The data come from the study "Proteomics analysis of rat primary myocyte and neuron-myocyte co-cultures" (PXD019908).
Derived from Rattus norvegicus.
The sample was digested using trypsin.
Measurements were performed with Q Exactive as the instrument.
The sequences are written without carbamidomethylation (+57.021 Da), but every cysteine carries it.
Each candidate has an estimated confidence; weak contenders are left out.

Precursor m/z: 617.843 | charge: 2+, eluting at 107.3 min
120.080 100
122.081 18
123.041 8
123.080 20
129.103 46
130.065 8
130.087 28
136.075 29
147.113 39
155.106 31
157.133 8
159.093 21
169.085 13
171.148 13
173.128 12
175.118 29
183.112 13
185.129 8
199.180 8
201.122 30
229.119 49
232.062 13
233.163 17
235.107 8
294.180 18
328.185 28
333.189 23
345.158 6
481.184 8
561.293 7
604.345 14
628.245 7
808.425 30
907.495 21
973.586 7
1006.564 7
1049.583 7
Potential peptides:
#1 IDVVGFSALWK (99%)
Modifications: none
Chemical formula: C60H91N13O15
Theoretical neutral mass: 1233.6758 Da
Matched intensity: 62%
Bond coverage: 7 of 10
Protein match: Peflin (Pef1, Q641Z8)
Protein positions: 170-180
Protein's organism: Rattus norvegicus
Assigned peaks: [(120.080, "imm F"), (229.119, "b2"), (129.103, "y1-H2O"), (147.113, "y1"), (808.425, "y7"), (201.122, "a2"), (130.087, "y1-NH3"), (328.185, "b3"), (333.189, "y2"), (159.093, "imm W"), (907.495, "y8"), (604.345, "y5"), (157.133, "internal AL-CO"), (235.107, "internal FS"), (185.129, "internal AL"), (1006.564, "y9"), (561.293, "y10++")]